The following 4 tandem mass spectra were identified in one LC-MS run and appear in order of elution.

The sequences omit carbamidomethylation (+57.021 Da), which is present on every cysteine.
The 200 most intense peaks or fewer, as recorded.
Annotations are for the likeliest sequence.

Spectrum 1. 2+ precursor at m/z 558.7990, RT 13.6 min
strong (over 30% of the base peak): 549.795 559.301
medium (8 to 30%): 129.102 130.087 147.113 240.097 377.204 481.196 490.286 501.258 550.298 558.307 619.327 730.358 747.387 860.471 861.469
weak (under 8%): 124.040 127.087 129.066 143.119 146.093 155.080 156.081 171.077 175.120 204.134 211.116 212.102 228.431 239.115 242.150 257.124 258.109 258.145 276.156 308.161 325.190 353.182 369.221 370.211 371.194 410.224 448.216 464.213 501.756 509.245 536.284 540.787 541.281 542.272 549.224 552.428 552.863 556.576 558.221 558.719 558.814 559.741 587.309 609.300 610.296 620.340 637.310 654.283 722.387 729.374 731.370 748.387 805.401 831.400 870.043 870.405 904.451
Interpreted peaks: 129.10 y1-H2O, 130.09 y1-NH3, 147.11 y1, 239.12 b2-H2O, 240.10 b2-NH3, 242.15 int(QL), 257.12 b2, 258.11 int(QE), 258.15 y2-H2O, 276.16 y2, 353.18 b3-NH3, 370.21 b3, 371.19 int(LQE), 377.20 y3, 490.29 y4, 549.80 prec-H2O(2+), 550.30 prec-H2O(2+) isotope, 609.30 b5-H2O, 619.33 y5, 722.39 b6-H2O, 729.37 y6-H2O, 730.36 y6-NH3, 747.39 y6, 748.39 y6 isotope, 860.47 y7, 861.47 y7 isotope
Sequence: QQLQEITEK (99%)
Mods: none
Share of listed intensity explained: 51%
Cleavages seen: 7 of 8
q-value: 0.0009
Measured neutral mass: 1115.583 Da

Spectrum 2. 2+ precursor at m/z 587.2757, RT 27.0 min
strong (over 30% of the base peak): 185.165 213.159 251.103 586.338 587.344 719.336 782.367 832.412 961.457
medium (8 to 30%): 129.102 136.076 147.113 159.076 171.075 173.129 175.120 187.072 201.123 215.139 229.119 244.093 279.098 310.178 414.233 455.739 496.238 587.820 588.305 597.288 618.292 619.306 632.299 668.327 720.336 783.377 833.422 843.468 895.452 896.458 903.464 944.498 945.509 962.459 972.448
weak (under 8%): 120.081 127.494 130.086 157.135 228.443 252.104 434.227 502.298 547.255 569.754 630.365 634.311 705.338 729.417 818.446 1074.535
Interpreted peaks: 129.10 y1-H2O, 130.09 y1-NH3, 136.08 imm. Y, 147.11 y1, 251.10 a2, 252.10 a2 isotope, 279.10 b2, 310.18 y2, 496.24 y4, 597.29 y5, 668.33 y6, 782.37 y7, 783.38 y7 isotope, 895.45 y8, 896.46 y8 isotope
Sequence: DYLNATGEYK (99%)
Mods: none
Share of listed intensity explained: 29%
Cleavages seen: 7 of 9
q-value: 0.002
Measured neutral mass: 1172.537 Da

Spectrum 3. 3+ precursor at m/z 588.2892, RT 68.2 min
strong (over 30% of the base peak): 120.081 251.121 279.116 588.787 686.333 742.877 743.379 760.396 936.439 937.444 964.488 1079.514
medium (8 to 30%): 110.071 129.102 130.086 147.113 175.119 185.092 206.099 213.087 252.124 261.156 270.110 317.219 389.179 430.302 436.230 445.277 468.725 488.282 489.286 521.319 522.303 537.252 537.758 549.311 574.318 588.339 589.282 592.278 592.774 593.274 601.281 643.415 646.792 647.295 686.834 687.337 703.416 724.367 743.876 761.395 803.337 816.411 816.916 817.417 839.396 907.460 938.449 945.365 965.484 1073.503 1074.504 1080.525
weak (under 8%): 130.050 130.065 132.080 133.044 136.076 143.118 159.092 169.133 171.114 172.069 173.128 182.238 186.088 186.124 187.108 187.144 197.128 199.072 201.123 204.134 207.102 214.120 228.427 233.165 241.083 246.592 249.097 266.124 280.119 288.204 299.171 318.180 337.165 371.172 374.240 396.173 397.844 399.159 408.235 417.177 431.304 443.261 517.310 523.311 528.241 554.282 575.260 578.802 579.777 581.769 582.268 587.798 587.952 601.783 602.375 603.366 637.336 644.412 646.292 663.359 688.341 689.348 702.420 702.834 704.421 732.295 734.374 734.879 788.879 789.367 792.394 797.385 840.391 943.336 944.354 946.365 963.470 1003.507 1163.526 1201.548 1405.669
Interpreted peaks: 110.07 imm. H, 120.08 imm. F, 143.12 int(LG-CO), 171.11 int(LG), 173.13 int(IS-CO), 175.12 y1, 185.09 int(PD-CO), 201.12 int(IS), 213.09 int(PD), 251.12 a2, 252.12 a2 isotope, 266.12 int(QH), 279.12 b2, 280.12 b2 isotope, 299.17 int(GIQ), 318.18 int(FLG), 436.23 int(GIQH), 468.73 y8(2+), 522.30 y4, 523.31 y4 isotope, 528.24 y9-H2O(2+), 537.25 y9(2+), 537.76 y9(2+) isotope, 592.28 y10-H2O(2+), 592.77 y10-NH3(2+), 593.27 y10-NH3(2+) isotope, 601.28 y10(2+), 601.78 y10(2+) isotope, 637.34 y5, 686.33 y12(2+), 686.83 y12(2+) isotope, 687.34 y12(2+) 2nd isotope, 724.37 y6, 734.37 y13-NH3(2+), 734.88 y13-NH3(2+) isotope, 742.88 y13(2+), 743.38 y13(2+) isotope, 743.88 y13(2+) 2nd isotope, 816.41 y14(2+), 816.92 y14(2+) isotope, 817.42 y14(2+) 2nd isotope, 839.40 y7, 907.46 b8-NH3, 936.44 y8, 937.44 y8 isotope, 938.45 y8 2nd isotope, 1073.50 y9, 1074.50 y9 isotope, 1201.55 y10
Sequence: MFLGIQHPDSDISFR (99%)
Mods: none
Share of listed intensity explained: 51%
Cleavages seen: 11 of 14
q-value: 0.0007
Measured neutral mass: 1761.846 Da

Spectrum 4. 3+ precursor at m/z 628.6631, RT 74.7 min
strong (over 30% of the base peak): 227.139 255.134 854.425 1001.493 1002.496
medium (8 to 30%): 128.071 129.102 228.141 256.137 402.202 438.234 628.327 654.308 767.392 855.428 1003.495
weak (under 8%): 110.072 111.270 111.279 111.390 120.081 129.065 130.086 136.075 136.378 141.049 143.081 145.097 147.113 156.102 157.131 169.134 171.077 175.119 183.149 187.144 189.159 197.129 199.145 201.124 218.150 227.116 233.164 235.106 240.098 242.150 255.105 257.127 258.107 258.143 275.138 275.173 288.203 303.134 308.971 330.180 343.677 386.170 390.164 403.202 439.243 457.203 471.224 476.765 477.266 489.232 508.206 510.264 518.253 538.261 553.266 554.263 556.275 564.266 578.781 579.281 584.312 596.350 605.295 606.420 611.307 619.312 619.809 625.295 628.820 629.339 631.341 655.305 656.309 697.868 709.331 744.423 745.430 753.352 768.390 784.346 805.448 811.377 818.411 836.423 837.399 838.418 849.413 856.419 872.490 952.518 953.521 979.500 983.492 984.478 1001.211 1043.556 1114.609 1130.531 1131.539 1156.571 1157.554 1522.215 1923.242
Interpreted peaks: 129.10 y1-H2O, 130.09 y1-NH3, 147.11 y1, 240.10 b2-H2O, 258.11 b2, 258.14 y2-NH3, 275.17 y2, 386.17 b3, 457.20 b4, 518.25 y4, 538.26 b5-H2O, 556.28 b5, 625.30 b6-H2O, 631.34 y5, 744.42 y6, 745.43 y6 isotope, 753.35 b7-H2O, 805.45 y14-NH3(2+), 872.49 y7
Sequence: EQQAVSQLQQLLENQK (90%)
Mods: none
Share of listed intensity explained: 7%
Cleavages seen: 10 of 15
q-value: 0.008
Measured neutral mass: 1882.967 Da

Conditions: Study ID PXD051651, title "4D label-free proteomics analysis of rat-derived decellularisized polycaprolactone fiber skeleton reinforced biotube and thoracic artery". Derived from Rattus norvegicus. Sample details: material: decellularized polycaprolactone fiber reinforced biotube. Enzymatic digestion was performed using trypsin. Fragmentation by HCD; spectra measured on Orbitrap Fusion.